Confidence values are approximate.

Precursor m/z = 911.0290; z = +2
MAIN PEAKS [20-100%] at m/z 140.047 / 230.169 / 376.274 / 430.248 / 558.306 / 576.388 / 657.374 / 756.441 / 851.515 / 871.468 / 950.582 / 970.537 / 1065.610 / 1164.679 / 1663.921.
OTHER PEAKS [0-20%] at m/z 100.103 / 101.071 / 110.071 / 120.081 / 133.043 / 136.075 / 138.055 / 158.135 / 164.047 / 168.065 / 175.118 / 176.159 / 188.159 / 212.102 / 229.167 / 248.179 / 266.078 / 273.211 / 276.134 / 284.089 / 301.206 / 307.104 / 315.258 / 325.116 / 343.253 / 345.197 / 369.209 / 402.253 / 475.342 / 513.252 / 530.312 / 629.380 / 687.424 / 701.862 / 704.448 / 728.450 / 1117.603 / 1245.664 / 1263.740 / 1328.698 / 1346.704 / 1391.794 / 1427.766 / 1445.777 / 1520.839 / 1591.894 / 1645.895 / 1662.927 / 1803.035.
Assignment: [TMT6plex]-AEQVVDVFQTVK[TMT6plex]
Assignment confidence: 99%
PTMs: a TMT 6/10/11-plex tag on the N-terminus and a TMT 6/10/11-plex tag on K12
Precursor error: -0.8 ppm
Bonds covered: 11 of 11
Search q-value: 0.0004
Protein match: Protein-tyrosine-phosphatase (NEMVEDRAFT_v1g220328, A7T089)
Residues: 301-312
Neutral mass: 1820.043 Da
Peak assignments:
101.071	imm. Q
120.081	imm. F
230.169	whole tag
273.211	a(1)
276.134	int. FQ
301.206	b(1)
376.274	y(1)
402.253	a(2)
430.248	b(2)
475.342	y(2)
530.312	a(3)
558.306	b(3)
576.388	y(3)
629.380	a(4)
657.374	b(4)
687.424	y(4)-NH3
704.448	y(4)
728.450	a(5)
756.441	b(5)
851.515	y(5)
871.468	b(6)
950.582	y(6)
970.537	b(7)
1065.610	y(7)
1117.603	b(8)
1164.679	y(8)
1245.664	b(9)
1263.740	y(9)
1328.698	b(10)-H2O
1346.704	b(10)
1391.794	y(10)
1427.766	b(11)-H2O
1445.777	b(11)
1520.839	y(11)

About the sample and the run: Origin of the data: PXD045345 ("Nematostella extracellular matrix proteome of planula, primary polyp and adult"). Sample species: Nematostella vectensis. Sample conditions: material: decellularized mesoglea (extracellular matrix). Proteins were cut into peptides with trypsin. The instrument in this experiment was Q Exactive.